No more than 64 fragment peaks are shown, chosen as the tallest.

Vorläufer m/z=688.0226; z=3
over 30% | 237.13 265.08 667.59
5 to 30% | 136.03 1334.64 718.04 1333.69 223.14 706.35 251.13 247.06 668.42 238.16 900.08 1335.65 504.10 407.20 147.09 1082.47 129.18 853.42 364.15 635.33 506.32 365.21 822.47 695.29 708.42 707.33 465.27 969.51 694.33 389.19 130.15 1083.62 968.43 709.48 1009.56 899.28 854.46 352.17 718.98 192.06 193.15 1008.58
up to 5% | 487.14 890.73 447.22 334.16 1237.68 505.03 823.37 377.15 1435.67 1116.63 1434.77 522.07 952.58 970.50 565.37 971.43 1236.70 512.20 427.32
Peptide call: TYSYLTPDLWKETVFAK, confident
PTMs: none | Formula: C99H144N20O28 | Theoretical neutral mass: 2061.0459 Da | Precursor mass error: +0.0 ppm | Explained intensity: 50% | Bond coverage: 10 of 16 | Observed mass: 2061.046 Da
Peak assignments: 237.13 -> a2 | 265.08 -> b2 | 667.59 -> y11++ | 136.03 -> imm. Y | 718.04 -> y12++ | 1333.69 -> y11 | 247.06 -> b2-H2O | 407.20 -> y10-H2O+++ or y10-NH3+++ | 147.09 -> y1 | 129.18 -> y1-H2O | 822.47 -> y7 | 694.33 -> y6 | 352.17 -> b3 | 1008.58 -> y8 | 447.22 -> y4-NH3 | 334.16 -> b3-H2O | 823.37 -> y7 13C | 1435.67 -> y12 13C | 1434.77 -> y12 | 565.37 -> y5 | 1236.70 -> y10

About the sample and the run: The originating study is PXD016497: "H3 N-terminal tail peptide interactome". This sample is of Xenopus laevis origin. Cleavage enzyme: trypsin. Peptides were fragmented with HCD and the spectra were recorded on Orbitrap Fusion. Fragments were measured at unit resolution, so match them within 0.5 m/z.